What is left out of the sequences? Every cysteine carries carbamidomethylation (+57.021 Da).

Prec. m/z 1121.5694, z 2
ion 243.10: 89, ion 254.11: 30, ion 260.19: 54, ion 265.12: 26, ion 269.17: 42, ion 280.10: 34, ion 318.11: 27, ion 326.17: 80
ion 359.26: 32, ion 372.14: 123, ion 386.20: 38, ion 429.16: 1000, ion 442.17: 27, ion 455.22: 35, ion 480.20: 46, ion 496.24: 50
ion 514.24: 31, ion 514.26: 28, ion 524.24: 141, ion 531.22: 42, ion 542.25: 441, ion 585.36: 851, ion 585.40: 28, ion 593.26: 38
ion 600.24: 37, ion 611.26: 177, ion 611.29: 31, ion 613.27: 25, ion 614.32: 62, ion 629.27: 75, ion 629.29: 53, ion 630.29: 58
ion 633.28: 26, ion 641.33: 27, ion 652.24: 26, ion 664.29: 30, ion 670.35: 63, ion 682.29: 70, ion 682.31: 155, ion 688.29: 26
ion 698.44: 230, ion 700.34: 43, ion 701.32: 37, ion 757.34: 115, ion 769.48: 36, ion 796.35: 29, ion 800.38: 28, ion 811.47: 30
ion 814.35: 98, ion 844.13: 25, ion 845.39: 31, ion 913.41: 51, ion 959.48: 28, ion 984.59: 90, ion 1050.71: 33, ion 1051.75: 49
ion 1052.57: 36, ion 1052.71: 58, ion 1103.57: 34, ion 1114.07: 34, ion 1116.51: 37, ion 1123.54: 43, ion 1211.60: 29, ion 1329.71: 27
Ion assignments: 243.10 b2, 260.19 y2, 326.17 internal PEV, 359.26 y3, 372.14 b3, 386.20 internal VNTA, 429.16 b4, 524.24 b5-18, 542.25 b5, 585.36 y5, 698.44 y6, 769.48 y7, 984.59 y9
Peptide call: (ac)-AEEGIAAGGVM(ox)DVNTALPEVLK
How sure: high, 90%
PTMs: acetylation on the N-terminus and oxidation on M11 | Calculated monoisotopic mass: 2241.1199 Da | Intensity explained: 58% | Backbone bonds with an ion: 10 of 21 | Order not fixed by the main ion series: A1-E2, A6-V13, N14-T15, P18-E19, L21-K22

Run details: Recorded for this sample: extract: PBS wash with protease inhibitors. Proteins were proteolysed with trypsin. Tandem mass spectra were obtained on timsTOF Pro.